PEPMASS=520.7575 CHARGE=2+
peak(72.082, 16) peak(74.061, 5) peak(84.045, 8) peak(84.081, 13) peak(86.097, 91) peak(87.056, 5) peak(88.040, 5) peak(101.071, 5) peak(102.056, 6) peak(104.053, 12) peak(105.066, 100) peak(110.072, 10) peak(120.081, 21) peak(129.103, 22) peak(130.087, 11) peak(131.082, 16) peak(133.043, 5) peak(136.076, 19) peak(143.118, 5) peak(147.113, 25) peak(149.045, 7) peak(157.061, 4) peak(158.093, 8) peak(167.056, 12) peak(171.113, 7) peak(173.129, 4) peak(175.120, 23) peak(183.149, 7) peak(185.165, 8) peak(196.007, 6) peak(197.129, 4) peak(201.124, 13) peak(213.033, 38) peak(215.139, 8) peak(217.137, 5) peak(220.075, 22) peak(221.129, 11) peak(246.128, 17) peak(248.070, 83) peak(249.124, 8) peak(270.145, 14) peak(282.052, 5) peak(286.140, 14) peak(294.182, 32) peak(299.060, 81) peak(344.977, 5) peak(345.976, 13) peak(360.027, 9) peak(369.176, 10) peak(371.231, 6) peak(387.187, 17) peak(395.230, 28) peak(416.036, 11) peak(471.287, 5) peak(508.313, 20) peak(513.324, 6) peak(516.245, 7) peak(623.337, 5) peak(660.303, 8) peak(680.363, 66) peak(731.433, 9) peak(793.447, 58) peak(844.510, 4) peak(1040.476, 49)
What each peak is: 86.097 immonium L/I; 248.070 b2; 680.363 y6; 793.447 y7; 294.182 y2; 395.230 y3; 147.113 y1; 129.103 y1-H2O; 220.075 a2; 120.081 immonium F; 508.313 y4; 387.187 int GDIT; 286.140 int IGD; 84.081 immonium K-NH3; 130.087 y1-NH3; 623.337 y5; 133.043 immonium C(cam); 88.040 immonium D; 74.061 immonium T
Candidate peptides:
1. SC[+57.0215]IGDITFK	99%
Chemical formula: C45H73N11O15S; Theoretical neutral mass: 1039.5008 Da; Mass error: -0.4 ppm; Share of listed intensity explained: 46%; Cleavages seen: 7 of 8; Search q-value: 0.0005; Protein match: Dipeptidyl-peptidase V (SMACR_04565, A0A8S9A5Q7); Position in protein: 471-479; Species: Sordaria macrospora; Measured neutral mass: 1039.500 Da; Residues whose order the peaks leave open: S1-C2

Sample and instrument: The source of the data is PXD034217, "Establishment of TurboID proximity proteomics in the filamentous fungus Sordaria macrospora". The analysed material came from Sordaria macrospora. The protein sample was treated with trypsin for digestion. Run on Q Exactive HF. Processing: isotope clusters collapsed and converted to charge 1; other peaks left as measured.